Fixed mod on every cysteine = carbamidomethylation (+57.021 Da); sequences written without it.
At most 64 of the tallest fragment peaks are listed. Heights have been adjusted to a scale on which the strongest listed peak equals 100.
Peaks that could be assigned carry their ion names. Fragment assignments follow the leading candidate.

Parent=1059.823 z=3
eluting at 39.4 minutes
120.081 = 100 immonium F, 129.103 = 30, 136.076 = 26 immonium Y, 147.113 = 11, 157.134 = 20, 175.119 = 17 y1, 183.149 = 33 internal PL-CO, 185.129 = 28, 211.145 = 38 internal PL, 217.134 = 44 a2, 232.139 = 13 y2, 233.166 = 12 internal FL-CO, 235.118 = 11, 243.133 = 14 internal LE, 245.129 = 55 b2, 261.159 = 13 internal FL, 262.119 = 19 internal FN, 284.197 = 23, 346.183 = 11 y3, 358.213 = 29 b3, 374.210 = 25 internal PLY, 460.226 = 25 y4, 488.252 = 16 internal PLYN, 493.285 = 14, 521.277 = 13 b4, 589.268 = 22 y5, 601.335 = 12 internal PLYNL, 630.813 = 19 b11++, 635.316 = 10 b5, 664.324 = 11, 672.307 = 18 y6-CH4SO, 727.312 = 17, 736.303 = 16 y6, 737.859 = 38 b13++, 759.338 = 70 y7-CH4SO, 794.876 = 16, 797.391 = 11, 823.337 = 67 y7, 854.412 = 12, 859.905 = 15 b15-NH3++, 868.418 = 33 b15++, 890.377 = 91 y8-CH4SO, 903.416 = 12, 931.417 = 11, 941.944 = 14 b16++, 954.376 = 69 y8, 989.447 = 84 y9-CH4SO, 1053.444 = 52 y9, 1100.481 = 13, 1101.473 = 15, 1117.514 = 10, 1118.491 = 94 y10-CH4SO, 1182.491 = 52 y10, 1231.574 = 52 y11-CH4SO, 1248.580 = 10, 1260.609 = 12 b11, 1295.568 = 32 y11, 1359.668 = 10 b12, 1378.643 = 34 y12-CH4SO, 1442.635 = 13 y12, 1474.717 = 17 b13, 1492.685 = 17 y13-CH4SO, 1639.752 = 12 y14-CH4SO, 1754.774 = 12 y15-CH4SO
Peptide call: FPLYNLGFGHNVDFNFLEVMSM(+15.99)ENNGR
Assignment confidence: confident, 99%
PTMs: oxidation on M22 | Molecular formula: C143H205N37O42S2 | Calculated mass: 3176.4484 Da | Intensity explained: 84% | Bonds covered: 19 of 26 | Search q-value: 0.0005 | From protein: Inter-alpha-trypsin inhibitor heavy chain H1 (ITIH1, P19827) | Protein positions: 428-454 | Observed mass: 3176.447 Da

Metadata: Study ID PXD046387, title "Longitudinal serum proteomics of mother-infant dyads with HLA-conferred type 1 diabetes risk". The sample originates from Homo sapiens. Sample details: material: serum; clinical group: HLA-conferred type 1 diabetes risk. Digestion was done with trypsin. Spectra from Q Exactive HF, fragmentation method HCD.